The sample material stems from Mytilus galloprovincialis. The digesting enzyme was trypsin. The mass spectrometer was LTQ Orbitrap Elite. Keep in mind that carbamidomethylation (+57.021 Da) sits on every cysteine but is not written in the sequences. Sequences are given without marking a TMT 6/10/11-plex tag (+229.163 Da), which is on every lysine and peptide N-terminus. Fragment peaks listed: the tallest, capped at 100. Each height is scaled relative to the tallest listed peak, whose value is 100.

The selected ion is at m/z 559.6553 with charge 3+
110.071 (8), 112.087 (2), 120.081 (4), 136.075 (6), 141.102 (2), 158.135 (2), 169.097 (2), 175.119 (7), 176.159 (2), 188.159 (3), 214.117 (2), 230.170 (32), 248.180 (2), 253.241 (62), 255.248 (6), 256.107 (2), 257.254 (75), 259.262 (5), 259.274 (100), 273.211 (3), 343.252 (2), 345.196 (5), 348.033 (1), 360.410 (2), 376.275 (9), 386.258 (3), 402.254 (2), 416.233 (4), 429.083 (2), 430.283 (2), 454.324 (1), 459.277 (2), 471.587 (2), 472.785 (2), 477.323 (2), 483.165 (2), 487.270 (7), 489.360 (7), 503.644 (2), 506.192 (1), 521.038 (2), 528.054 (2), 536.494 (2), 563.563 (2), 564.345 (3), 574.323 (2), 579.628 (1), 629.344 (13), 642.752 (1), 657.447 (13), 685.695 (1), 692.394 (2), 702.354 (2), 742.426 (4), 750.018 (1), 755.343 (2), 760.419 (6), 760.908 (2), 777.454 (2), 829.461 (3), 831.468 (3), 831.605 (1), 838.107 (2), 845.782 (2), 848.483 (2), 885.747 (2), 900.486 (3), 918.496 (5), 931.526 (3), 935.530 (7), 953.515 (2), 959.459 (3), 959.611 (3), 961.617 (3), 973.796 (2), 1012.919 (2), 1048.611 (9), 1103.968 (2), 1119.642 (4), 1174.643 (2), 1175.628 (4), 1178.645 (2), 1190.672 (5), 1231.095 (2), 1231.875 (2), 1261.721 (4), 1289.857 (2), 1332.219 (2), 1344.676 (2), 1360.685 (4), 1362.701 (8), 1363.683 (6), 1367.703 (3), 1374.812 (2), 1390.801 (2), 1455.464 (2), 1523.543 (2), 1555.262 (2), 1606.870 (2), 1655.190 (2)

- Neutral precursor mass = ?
  Using (m/z − 1.00728) × 3, the mass is 1675.944 Da.

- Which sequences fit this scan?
  - DAAAALSAMNKR, probability 0.99

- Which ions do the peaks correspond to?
  175.119  y1
777.454  y4
935.530  y6
1048.611  y7
1119.642  y8
1190.672  y9
1261.721  y10
345.196  b1
416.233  b2
487.270  b3
629.344  b5
742.426  b6
829.461  b7
900.486  b8
831.468  y5-NH3
918.496  y6-NH3
459.277  a3
112.087  imm R-NH3
230.170  tag ion

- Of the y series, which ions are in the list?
  y1, y4, y6, y7, y8, y9 and y10.

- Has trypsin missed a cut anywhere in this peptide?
  The sequence shows 1: after K11.

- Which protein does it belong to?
  Nucleolysin TIA-1/TIAR (MGAL_10B070940, A0A8B6E3L4), residues 71 to 82.

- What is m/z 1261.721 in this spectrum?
  You are looking at y10 at m/z 1261.721, which corresponds to the last 10 residues (AAALSAMNKR), charge 1+.